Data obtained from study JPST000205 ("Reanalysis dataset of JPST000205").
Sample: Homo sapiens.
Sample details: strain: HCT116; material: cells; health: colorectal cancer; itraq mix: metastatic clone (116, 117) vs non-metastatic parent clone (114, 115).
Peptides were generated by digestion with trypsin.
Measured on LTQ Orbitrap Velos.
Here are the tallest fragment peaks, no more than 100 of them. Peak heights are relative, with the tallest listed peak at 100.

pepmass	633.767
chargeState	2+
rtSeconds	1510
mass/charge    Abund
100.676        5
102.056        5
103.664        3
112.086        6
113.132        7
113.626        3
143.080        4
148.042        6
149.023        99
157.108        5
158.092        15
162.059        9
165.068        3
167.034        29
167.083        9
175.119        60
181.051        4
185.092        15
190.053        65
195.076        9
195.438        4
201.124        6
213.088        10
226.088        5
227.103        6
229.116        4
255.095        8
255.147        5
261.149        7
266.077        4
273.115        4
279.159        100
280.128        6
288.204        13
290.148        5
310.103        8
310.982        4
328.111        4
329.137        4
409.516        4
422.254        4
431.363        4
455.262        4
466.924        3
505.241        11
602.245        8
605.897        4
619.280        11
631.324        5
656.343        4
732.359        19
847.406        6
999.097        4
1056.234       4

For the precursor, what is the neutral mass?
A neutral mass of 1265.519 Da follows from (m/z − 1.00728) × 2.

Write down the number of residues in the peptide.
The peptide is 10 residues long.

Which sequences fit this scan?
[Acetyl]-M[Oxidation]ETDLNSQDR [0.99]

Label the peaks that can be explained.
102.056 (imm(E)) | 112.086 (imm(R-17)) | 157.108 (y1-18) | 158.092 (y1-17) | 162.059 (a1) | 175.119 (y1) | 190.053 (b1) | 273.115 (y2-17) | 290.148 (y2) | 505.241 (y4) | 602.245 (y5-17) | 619.280 (y5) | 732.359 (y6) | 847.406 (y7)

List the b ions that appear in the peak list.
b1.

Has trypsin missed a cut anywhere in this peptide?
There are none.

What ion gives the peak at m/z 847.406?
Peak m/z 847.406 -> y7: the last 7 residues (DLNSQDR), charge 1+.